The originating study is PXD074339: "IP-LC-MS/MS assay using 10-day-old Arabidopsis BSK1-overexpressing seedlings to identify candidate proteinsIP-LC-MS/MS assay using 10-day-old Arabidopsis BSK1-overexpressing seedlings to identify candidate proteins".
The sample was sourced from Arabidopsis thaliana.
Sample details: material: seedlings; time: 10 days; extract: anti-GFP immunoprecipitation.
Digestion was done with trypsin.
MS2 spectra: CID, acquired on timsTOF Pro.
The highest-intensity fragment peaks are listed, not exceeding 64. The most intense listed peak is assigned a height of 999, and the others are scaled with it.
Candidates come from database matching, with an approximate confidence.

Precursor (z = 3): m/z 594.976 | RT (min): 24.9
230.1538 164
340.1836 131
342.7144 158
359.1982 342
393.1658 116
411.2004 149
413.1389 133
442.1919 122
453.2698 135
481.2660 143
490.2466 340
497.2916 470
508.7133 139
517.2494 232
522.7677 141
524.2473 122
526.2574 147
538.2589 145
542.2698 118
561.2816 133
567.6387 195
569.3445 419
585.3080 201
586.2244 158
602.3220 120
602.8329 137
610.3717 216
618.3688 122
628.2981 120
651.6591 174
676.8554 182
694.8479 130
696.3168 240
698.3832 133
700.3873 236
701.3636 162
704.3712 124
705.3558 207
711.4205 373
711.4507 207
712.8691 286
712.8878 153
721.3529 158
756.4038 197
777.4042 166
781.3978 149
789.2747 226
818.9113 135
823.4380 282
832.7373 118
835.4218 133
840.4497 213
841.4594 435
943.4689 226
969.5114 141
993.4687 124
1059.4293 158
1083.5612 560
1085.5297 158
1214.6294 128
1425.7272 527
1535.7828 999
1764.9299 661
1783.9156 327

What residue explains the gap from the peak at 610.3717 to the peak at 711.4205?
A residue mass of 101.0477, that of threonine (T), matches the observed gap of 101.0488.

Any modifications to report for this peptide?
None.

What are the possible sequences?
TKEPLMNEETINHVK (confidence 99%)

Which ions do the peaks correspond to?
230.15: b2, 359.20: b3, 497.29: y4, 542.27: y9++, 569.34: b5, 610.37: y5, 700.39: b6, 704.37: y12-NH3++, 711.42: y6, 712.87: y12++, 777.40: y13++, 818.91: b14++, 823.44: y7-NH3, 840.45: y7, 943.47: b8, 969.51: y8, 1083.56: y9, 1535.78: y13-H2O

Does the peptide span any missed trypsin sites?
The missed-cleavage count is 1, with no cut after K2.